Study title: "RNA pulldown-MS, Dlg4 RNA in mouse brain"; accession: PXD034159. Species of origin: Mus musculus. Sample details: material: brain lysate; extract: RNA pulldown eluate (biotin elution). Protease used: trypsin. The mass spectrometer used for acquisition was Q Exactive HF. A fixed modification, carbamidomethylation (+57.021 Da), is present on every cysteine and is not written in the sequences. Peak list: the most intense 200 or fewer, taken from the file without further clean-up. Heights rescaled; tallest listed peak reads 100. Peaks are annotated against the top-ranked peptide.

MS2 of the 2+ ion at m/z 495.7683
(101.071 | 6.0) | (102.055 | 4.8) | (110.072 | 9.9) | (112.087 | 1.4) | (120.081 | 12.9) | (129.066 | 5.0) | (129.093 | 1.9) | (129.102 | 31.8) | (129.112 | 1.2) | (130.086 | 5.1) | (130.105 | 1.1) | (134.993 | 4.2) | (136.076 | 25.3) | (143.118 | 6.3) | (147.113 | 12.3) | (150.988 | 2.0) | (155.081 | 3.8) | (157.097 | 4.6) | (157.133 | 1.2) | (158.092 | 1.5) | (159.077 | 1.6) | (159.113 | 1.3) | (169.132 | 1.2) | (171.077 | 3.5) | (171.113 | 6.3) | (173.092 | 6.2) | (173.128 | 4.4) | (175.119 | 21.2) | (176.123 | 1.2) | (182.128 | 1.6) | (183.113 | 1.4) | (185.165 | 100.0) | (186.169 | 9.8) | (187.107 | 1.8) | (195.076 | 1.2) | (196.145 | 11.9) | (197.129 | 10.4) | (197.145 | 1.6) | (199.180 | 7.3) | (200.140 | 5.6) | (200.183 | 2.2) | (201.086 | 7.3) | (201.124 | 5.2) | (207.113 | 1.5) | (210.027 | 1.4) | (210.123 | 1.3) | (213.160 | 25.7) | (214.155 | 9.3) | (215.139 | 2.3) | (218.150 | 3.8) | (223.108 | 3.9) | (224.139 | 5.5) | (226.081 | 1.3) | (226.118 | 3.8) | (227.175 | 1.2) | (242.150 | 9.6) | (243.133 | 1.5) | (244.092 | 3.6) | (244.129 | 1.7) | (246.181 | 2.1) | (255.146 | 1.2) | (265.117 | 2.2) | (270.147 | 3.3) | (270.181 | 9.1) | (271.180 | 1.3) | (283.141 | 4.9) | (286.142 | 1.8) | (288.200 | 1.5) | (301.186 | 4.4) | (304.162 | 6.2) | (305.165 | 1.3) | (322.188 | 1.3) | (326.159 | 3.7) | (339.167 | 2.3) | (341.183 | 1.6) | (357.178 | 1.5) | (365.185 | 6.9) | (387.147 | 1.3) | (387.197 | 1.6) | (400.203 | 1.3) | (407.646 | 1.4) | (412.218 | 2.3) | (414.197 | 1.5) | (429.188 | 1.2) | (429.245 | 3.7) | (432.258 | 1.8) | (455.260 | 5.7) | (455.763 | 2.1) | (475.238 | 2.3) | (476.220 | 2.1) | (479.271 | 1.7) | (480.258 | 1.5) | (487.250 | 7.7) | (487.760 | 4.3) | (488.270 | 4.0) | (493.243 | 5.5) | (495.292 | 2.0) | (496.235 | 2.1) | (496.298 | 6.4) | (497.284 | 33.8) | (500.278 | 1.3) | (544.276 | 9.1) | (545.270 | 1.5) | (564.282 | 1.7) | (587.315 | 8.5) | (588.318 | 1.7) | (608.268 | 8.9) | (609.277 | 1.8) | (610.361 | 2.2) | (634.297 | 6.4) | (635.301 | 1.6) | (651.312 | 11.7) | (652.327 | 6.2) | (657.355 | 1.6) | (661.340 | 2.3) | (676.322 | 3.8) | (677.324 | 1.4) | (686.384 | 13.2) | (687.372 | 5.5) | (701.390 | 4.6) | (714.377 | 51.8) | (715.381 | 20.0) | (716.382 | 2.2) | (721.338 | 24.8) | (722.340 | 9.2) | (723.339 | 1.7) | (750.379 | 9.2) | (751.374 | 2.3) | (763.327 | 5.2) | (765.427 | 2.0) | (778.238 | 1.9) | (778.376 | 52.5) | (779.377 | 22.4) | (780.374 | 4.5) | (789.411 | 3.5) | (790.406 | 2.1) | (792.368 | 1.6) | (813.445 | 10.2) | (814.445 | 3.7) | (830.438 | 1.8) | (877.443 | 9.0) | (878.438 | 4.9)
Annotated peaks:
147.113 → y1
218.150 → y2
365.185 → y3
493.243 → y4
608.268 → y5
778.376 → y7
877.443 → y8
213.160 → b2
270.181 → b3
129.102 → y1-H2O
130.086 → y1-NH3
200.140 → y2-H2O
201.124 → y2-NH3
301.186 → y3-CH4SO
429.245 → y4-CH4SO
476.220 → y4-NH3
544.276 → y5-CH4SO
657.355 → y6-CH4SO
714.377 → y7-CH4SO
813.445 → y8-CH4SO
185.165 → a2
487.250 → precursor-NH3++
286.142 → internal GLD
357.178 → internal LDQ
414.197 → internal GLDQ
101.071 → imm Q
130.105 → y1-H2O isotope
186.169 → a2 isotope
609.277 → y5 isotope
715.381 → y7-CH4SO isotope
716.382 → y7-CH4SO 2nd isotope
779.377 → y7 isotope
780.374 → y7 2nd isotope
814.445 → y8-CH4SO isotope
Top candidate: IVGLDQM[Oxidation]AK (confidence 99%)
Chemical formula: C42H75N11O14S | Calculated mass: 989.5216 Da | Precursor error: +0.5 ppm | Backbone bonds with an ion: 8 of 8 | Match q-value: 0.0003 | Protein's organism: Mus musculus | Observed mass: 989.522 Da | Order not shown by the fragments: none